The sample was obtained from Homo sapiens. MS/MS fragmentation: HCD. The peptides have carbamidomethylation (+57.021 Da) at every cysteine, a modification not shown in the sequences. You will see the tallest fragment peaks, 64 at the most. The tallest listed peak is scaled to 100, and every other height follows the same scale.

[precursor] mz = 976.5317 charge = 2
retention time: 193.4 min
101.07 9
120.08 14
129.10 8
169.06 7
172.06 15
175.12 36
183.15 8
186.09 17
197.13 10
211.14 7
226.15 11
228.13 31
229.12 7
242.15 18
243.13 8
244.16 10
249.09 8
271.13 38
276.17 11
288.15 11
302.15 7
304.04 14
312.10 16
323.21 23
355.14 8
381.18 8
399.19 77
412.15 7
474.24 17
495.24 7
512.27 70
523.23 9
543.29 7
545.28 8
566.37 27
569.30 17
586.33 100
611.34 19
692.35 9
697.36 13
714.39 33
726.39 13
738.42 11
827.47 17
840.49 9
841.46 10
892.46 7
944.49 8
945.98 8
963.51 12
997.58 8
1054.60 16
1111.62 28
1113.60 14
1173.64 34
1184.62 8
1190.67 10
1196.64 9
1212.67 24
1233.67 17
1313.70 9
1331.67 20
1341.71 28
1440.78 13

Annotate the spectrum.
101.07 → Imm-Q
172.06 → b1
175.12 → y1
228.13 → int VQ
229.12 → int VE
242.15 → int QL
243.13 → a2
271.13 → b2
381.18 → b3-H2O
399.19 → b3
495.24 → b4-NH3
512.27 → b4
569.30 → y6-NH3
586.33 → y6
611.34 → b5
697.36 → y7-NH3
714.39 → y7
827.47 → y8
841.46 → y17(2+)
997.58 → y10
1054.60 → y11
1111.62 → y12
1212.67 → y13
1341.71 → y14
1440.78 → y15

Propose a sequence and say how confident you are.
1) (ac)-EVQLVETGGGLIQPGGSLR [0.99]

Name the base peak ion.
The signal at m/z 586.33 is annotated y6: the last 6 residues (PGGSLR), charge 1+.